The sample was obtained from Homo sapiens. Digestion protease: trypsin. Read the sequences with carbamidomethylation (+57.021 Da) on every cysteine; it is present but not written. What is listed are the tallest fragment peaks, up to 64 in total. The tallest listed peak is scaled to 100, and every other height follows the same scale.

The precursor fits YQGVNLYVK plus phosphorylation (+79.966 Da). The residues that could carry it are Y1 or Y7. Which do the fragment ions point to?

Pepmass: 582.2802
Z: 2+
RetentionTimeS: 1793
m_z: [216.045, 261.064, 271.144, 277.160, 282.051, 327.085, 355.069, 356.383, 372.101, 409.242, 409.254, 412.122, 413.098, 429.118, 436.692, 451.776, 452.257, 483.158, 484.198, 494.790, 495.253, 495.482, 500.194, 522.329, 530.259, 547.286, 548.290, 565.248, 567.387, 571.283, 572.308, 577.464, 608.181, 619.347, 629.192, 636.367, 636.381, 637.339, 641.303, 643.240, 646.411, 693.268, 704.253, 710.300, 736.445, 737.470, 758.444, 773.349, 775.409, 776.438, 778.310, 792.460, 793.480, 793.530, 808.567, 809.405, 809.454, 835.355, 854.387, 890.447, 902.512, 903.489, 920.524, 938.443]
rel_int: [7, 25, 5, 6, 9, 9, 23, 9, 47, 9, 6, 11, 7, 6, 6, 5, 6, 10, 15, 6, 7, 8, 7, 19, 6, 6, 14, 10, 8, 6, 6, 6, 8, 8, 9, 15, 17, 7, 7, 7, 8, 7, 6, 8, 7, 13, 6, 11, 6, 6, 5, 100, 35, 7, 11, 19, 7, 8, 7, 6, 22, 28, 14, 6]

The fragment evidence, b2 at 372.101, y4 at 522.329 and y7 at 792.460, agrees with Y1 but not with Y7. The modification sits at Y1, so the peptide is Y[Phospho]QGVNLYVK.

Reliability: 99%
Annotation: y3 at 409.242; y4 at 522.329; y5 at 636.367; y7 at 792.460; y8 at 920.524; b2 at 372.101; b3 at 429.118; y5-17 at 619.347; y8-17 at 903.489; y8-17(2+) at 452.257; b2-17 at 355.069; a1 at 216.045